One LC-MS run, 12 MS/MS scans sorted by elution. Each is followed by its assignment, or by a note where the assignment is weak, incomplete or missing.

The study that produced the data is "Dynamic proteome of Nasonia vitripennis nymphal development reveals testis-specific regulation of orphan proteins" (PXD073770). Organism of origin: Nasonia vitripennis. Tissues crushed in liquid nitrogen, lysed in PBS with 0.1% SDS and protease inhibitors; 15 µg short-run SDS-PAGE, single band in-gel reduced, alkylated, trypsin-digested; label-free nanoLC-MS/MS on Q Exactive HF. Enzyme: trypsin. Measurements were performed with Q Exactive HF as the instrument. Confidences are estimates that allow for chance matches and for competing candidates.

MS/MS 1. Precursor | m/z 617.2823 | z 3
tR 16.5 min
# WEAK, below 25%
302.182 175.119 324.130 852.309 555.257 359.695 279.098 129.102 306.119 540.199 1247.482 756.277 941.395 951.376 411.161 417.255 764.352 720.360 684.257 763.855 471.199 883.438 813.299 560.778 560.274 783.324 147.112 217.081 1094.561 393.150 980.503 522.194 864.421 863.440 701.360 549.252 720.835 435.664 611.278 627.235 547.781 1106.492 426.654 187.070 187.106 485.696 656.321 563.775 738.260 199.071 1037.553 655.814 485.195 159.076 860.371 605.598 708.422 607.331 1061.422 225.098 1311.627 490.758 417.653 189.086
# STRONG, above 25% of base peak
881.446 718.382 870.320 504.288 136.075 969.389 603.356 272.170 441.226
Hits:
- GEHSESEGGVYDVSNKR: 99%
Theoretical neutral mass: 1848.8238 Da
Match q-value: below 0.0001
Ions assigned: 136.075 imm Y; 159.076 a2; 175.119 y1; 187.070 b2; 187.106 internal-VS; 189.086 internal-SE-28; 199.071 internal-SE-18; 217.081 internal-SE; 225.098 internal-HS; 279.098 internal-YD; 302.182 y5(2+); 306.119 b3-18; 324.130 b3; 359.695 y6(2+); 393.150 b4-18; 411.161 b4; 417.255 y3; 426.654 b9-18(2+); 435.664 b9(2+); 441.226 y7(2+); 485.195 b10(2+); 485.696 b10(2+) 13C; 490.758 y8(2+); 504.288 y4; 522.194 b5-18; 540.199 b5; 547.781 y10(2+); 555.257 y15(3+); 603.356 y5; 611.278 precursor-18(3+); 627.235 b6; 655.814 y12(2+); 656.321 y12(2+) 13C; 701.360 y6-17; 718.382 y6; 738.260 b7-18; 756.277 b7; 763.855 y14(2+); 764.352 y14(2+) 13C; 813.299 b8; 852.309 b9-18; 863.440 y7-18; 864.421 y7-17; 870.320 b9; 881.446 y7; 941.395 a10; 951.376 b10-18; 969.389 b10; 980.503 y8; 1094.561 y10; 1247.482 b12

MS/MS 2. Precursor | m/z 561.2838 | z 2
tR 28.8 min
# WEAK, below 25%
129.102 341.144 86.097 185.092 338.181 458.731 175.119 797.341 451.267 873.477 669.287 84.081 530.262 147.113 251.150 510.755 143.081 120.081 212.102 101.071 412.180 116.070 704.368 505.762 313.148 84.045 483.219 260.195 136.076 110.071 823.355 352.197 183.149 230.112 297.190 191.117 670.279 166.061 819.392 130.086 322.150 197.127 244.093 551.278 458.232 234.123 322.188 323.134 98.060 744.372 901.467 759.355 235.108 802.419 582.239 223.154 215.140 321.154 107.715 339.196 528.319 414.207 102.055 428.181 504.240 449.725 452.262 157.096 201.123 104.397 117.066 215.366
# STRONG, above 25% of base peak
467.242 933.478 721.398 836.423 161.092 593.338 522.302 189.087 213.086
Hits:
- TSPDQAAIYR: 99%
Theoretical neutral mass: 1120.5513 Da
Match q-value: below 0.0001
Ions assigned: 84.045 imm Q-17; 86.097 imm L/I; 101.071 imm Q; 136.076 imm Y; 143.081 internal-AA; 157.096 internal-SP-28; 161.092 a2; 175.119 y1; 185.092 internal-SP; 189.087 b2; 213.086 internal-PD; 244.093 internal-DQ; 321.154 y2-17; 338.181 y2; 341.144 internal-PDQ; 412.180 internal-PDQA; 451.267 y3; 458.232 y8-18(2+); 458.731 y8-17(2+); 467.242 y8(2+); 483.219 internal-PDQAA; 510.755 y9(2+); 522.302 y4; 593.338 y5; 704.368 y6-17; 721.398 y6; 819.392 y7-17; 836.423 y7; 933.478 y8

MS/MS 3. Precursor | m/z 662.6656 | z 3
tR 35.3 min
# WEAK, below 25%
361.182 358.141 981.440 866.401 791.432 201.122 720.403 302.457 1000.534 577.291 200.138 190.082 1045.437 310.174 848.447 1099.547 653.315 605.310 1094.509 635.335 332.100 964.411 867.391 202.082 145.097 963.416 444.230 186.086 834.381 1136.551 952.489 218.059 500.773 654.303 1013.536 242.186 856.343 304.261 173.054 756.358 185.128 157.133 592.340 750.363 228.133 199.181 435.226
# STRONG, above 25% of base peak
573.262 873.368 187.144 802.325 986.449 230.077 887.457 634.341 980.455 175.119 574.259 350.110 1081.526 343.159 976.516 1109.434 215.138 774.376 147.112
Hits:
- TANKNGSTIILANDPDADR: 90%
Theoretical neutral mass: 1984.9814 Da
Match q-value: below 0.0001
Ions assigned: 145.097 a2; 175.119 y1; 361.182 y3; 435.226 b9-18(2+); 444.230 b9(2+); 500.773 b10(2+); 573.262 y5; 756.358 b8-18; 774.376 b8; 802.325 y7; 856.343 y8-17; 873.368 y8; 887.457 b9; 986.449 y9; 1000.534 b10; 1081.526 y10-18; 1099.547 y10

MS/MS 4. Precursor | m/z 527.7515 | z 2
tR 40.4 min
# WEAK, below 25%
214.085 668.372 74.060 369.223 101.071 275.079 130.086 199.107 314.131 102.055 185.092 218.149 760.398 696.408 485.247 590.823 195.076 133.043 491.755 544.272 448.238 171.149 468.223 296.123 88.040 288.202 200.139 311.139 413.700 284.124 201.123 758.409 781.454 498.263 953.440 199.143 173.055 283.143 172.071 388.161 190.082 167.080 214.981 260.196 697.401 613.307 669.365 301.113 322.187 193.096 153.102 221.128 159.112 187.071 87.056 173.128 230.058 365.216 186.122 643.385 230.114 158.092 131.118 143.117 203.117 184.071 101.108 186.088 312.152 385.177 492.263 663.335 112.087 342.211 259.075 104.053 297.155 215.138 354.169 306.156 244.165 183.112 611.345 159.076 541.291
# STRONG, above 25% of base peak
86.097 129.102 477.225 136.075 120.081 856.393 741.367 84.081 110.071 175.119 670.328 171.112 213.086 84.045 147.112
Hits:
- TPDAGQYFR: 99%
Theoretical neutral mass: 1053.4880 Da
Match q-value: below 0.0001
Ions assigned: 74.060 a1; 84.045 imm Q-17; 88.040 imm D; 101.071 imm Q; 112.087 imm R-17; 120.081 imm F; 136.075 imm Y; 158.092 y1-17; 171.112 a2; 175.119 y1; 199.107 b2; 284.124 internal-PDA; 296.123 b3-18; 314.131 b3; 322.187 y2; 468.223 y3-17; 477.225 y8(2+); 485.247 y3; 613.307 y4; 670.328 y5; 741.367 y6; 856.393 y7; 953.440 y8

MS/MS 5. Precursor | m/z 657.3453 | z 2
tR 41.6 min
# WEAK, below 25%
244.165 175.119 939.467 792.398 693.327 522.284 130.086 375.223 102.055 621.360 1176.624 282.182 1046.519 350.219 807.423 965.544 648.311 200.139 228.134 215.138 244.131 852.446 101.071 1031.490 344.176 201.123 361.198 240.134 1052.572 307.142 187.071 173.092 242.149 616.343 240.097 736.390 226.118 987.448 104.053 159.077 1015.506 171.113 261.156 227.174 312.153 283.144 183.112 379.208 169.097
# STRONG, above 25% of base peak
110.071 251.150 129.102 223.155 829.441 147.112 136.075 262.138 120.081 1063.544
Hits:
- HLQQADVFLDK: 99%
Theoretical neutral mass: 1312.6776 Da
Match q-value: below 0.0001
Ions assigned: 101.071 imm Q; 110.071 imm H; 120.081 imm F; 129.102 y1-18; 130.086 y1-17; 147.112 y1; 159.077 internal-AD-28; 187.071 internal-AD; 223.155 a2; 242.149 internal-LQ; 244.131 y2-18; 251.150 b2; 262.138 y2; 361.198 b3-18; 375.223 y3; 379.208 b3; 522.284 y4; 621.360 y5; 693.327 b6; 736.390 y6; 792.398 b7; 807.423 y7; 939.467 b8; 1046.519 y9-17; 1063.544 y9; 1176.624 y10

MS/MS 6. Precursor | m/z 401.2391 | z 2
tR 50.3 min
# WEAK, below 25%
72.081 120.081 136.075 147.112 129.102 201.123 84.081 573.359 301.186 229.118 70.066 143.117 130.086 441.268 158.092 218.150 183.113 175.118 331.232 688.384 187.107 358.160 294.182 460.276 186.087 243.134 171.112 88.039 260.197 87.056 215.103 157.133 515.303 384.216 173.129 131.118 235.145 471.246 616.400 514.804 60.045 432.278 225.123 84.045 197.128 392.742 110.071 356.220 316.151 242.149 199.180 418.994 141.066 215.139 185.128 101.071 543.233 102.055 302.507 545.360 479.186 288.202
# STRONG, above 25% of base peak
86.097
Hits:
- LDLELAK: 65%
- DLLELAK: 35%
More than one peptide fits the precursor and some of the fragments.
Ions assigned (top candidate): 84.045 imm E-18; 84.081 imm K-17; 86.097 imm L/I; 88.039 imm D; 102.055 imm E; 129.102 y1-18; 130.086 y1-17; 147.112 y1; 157.133 internal-LA-28; 185.128 internal-LA; 201.123 a2; 215.139 internal-LE-28; 218.150 y2; 225.123 internal-LE-18; 229.118 b2; 243.134 internal-LE; 331.232 y3; 356.220 internal-LEL; 358.160 internal-DLE; 460.276 y4; 471.246 b4; 573.359 y5; 688.384 y6

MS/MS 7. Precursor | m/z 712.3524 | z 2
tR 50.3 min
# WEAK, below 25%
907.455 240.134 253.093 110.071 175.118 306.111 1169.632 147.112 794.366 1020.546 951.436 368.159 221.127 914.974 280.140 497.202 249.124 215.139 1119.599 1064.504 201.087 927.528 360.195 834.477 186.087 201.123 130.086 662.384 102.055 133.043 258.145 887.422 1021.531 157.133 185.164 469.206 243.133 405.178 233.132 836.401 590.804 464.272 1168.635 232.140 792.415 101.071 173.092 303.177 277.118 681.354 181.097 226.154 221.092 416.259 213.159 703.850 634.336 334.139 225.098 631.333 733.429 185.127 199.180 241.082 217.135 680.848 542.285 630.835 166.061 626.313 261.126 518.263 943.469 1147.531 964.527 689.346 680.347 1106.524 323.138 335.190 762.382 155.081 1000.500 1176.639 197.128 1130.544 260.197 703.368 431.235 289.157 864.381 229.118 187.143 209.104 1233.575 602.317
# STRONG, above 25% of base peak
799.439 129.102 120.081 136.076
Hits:
- VLM[+15.9949]IDM[+15.9949]NETLGR: 90%
Theoretical neutral mass: 1422.6847 Da
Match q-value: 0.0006
Ions assigned: 102.055 imm E; 175.118 y1; 185.164 a2; 213.159 b2; 232.140 y2; 360.195 b3; 680.347 precursor-64(2+); 680.848 precursor-64(2+) 13C; 681.354 precursor-64(2+) 13C2; 836.401 y7; 887.422 y8-64; 1000.500 y9-64; 1064.504 y9

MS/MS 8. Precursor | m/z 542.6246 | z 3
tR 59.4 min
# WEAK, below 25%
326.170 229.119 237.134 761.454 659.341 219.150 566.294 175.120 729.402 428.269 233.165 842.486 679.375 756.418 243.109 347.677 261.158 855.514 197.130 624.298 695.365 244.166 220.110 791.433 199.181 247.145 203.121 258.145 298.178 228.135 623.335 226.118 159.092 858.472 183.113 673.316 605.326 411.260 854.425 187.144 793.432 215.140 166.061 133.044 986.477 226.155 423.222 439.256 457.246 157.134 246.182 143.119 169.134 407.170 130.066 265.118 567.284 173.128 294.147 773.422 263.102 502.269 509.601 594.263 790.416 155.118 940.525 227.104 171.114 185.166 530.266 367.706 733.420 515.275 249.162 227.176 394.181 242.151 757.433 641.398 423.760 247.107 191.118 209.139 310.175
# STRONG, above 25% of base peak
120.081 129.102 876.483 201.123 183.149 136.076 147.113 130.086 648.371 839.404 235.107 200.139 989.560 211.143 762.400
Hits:
- VHGELDELKDIMVK: 90%
Theoretical neutral mass: 1624.8494 Da
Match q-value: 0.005
Ions assigned: 129.102 y1-18; 130.086 y1-17; 147.113 y1; 209.139 a2; 237.134 b2; 246.182 y2; 423.760 y7(2+); 502.269 b9-18(2+); 509.601 y13(3+); 605.326 y5; 695.365 y12(2+); 733.420 y6

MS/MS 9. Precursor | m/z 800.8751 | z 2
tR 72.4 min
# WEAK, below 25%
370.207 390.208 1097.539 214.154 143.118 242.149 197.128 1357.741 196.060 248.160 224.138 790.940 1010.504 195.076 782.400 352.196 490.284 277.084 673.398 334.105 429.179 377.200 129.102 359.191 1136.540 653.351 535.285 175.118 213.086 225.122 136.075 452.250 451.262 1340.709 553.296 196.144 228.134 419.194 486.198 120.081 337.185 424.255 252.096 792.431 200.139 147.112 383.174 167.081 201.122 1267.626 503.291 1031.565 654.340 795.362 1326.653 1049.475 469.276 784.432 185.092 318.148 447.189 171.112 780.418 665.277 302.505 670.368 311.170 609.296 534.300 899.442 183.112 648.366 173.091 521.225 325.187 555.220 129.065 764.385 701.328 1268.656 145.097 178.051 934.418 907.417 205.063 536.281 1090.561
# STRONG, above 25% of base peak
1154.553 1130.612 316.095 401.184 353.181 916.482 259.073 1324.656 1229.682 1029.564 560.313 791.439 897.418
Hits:
- EM[+15.9949]GIGSLDEYLETK: 99%
Theoretical neutral mass: 1599.7338 Da
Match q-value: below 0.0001
Ions assigned: 129.102 y1-18; 136.075 imm Y; 147.112 y1; 213.086 b2-64; 228.134 internal-GIG; 248.160 y2; 259.073 b2-18; 277.084 b2; 316.095 b3-18; 318.148 internal-M[+15.9949]GI; 334.105 b3; 359.191 y3-18; 377.200 y3; 419.194 a4; 429.179 b4-18; 447.189 b4; 486.198 b5-18; 490.284 y4; 521.225 internal-LDEY; 653.351 y5; 764.385 y6-18; 782.400 y6; 897.418 y7; 1010.504 y8; 1097.539 y9; 1136.540 y10-18; 1154.553 y10; 1267.626 y11; 1324.656 y12
Likely interfering peptide: QLQVTLDQLGISQR [z=2] - 175.118 y1; 242.149 b2; 370.207 b3; 390.208 y3; 469.276 b4; 503.291 y4; 560.313 y5; 673.398 y6; 916.482 y8; 1029.564 y9; 1130.612 y10; 1229.682 y11; 1357.741 y12

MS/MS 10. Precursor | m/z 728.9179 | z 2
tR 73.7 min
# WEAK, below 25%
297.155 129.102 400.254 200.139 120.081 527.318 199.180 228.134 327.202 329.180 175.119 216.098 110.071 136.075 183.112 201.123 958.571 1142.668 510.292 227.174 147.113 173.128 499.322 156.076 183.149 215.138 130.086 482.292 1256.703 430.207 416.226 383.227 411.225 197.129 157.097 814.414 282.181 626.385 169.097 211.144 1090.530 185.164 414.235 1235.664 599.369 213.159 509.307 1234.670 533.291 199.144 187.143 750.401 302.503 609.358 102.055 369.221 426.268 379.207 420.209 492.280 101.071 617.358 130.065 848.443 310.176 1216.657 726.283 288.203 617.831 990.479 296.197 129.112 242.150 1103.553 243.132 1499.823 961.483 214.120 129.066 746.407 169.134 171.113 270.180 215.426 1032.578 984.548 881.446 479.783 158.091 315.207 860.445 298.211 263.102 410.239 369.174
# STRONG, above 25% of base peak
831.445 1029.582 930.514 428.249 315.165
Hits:
- VTNIVVPQLNGFR: 99%
Theoretical neutral mass: 1455.8198 Da
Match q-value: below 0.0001
Ions assigned: 101.071 imm Q; 120.081 imm F; 129.112 imm R; 158.091 y1-17; 169.134 internal-VP-28; 173.128 a2; 175.119 y1; 183.112 b2-18; 185.164 internal-IV-28; 197.129 internal-VP; 199.144 internal-VV; 200.139 internal-NI-28; 201.123 b2; 213.159 internal-IV; 216.098 internal-TN; 228.134 internal-NI; 242.150 internal-QL; 296.197 internal-VVP; 297.155 b3-18; 315.165 b3; 327.202 internal-NIV; 329.180 internal-TNI; 379.207 y3; 400.254 a4; 410.239 b4-18; 411.225 b4-17; 416.226 y7(2+); 426.268 internal-NIVV; 428.249 b4; 499.322 a5; 509.307 b5-18; 510.292 b5-17; 527.318 b5; 609.358 b6-17; 626.385 b6; 814.414 y7-17; 831.445 y7; 930.514 y8; 1029.582 y9; 1142.668 y10; 1256.703 y11

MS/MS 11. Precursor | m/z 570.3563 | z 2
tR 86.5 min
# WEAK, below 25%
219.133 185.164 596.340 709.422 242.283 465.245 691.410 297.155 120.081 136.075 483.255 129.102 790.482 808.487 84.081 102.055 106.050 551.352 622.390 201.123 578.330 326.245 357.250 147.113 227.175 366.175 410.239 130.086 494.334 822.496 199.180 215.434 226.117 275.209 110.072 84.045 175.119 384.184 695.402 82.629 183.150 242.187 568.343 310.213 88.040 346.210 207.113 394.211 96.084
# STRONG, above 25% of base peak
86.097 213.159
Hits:
- LVLPGAASVILS: 99%
Theoretical neutral mass: 1138.6962 Da
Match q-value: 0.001
Ions assigned: 86.097 imm L/I; 88.040 y1-18; 106.050 y1; 185.164 a2; 199.180 internal-IL-28; 201.123 y2-18; 213.159 b2; 219.133 y2; 226.117 internal-PGA; 227.175 internal-IL; 297.155 internal-PGAA; 310.213 internal-VLP; 326.245 b3; 384.184 internal-PGAAS; 483.255 internal-PGAASV; 551.352 b6; 622.390 b7; 691.410 b8-18; 709.422 b8; 790.482 b9-18; 808.487 b9

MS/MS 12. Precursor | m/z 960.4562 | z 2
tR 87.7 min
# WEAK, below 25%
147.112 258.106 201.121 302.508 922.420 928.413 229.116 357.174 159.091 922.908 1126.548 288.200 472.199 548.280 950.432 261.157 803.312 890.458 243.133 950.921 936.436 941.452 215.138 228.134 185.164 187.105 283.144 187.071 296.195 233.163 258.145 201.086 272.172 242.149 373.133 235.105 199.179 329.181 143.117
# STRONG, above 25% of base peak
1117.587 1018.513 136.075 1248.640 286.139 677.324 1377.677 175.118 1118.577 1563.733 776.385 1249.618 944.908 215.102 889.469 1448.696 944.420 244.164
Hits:
- VDAADAEMVELVEMEIR: 99%
Theoretical neutral mass: 1918.9016 Da
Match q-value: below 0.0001
Ions assigned: 175.118 y1; 187.071 internal-DA; 187.105 a2; 201.086 internal-AE; 201.121 internal-VE-28; 215.102 b2; 215.138 internal-EL-28; 229.116 internal-VE; 243.133 internal-EL; 258.106 internal-DAA; 258.145 a3; 286.139 b3; 288.200 y2; 329.181 a4; 357.174 b4; 373.133 internal-DAAD; 472.199 b5; 548.280 y4; 677.324 y5; 776.385 y6; 803.312 b8; 889.469 y7; 1018.513 y8; 1117.587 y9; 1248.640 y10; 1377.677 y11; 1448.696 y12; 1563.733 y13